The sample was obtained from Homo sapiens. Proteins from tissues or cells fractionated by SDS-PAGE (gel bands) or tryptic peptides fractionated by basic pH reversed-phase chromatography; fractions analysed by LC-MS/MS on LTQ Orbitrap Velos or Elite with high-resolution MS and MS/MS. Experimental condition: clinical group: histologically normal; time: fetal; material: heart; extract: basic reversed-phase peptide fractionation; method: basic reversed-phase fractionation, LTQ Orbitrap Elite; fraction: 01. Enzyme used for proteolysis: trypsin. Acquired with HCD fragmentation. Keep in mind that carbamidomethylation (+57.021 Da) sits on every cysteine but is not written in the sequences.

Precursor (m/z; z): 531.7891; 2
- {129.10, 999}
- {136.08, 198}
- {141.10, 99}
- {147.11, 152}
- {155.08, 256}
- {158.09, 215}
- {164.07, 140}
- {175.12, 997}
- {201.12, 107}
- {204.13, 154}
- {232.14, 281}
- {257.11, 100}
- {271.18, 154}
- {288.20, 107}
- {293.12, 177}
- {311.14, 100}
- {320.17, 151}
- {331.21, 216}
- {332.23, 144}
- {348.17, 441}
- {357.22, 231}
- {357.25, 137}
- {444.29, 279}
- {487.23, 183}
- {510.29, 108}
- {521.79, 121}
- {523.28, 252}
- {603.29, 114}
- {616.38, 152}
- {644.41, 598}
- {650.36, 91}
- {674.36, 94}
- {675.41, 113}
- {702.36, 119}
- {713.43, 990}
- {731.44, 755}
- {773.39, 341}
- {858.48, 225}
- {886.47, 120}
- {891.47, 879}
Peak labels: y1 175.12; y2 232.14; y3 331.21; y4 444.29; y6 644.41; y7 731.44; y8 891.47; y1-NH3 158.09; y7-H2O 713.43; y7-H2O++ 357.22; parent-NH3++ 523.28; SL internal 201.12
Peptide: [Carbamyl]-KCSLSLVGR (prob. 0.99)
PTMs: carbamylation on the N-terminus
Formula: C43H79N15O14S
Precursor mass error: -1.4 ppm
Intensity explained: 52%
Protein's organism: Homo sapiens
Observed mass: 1061.564 Da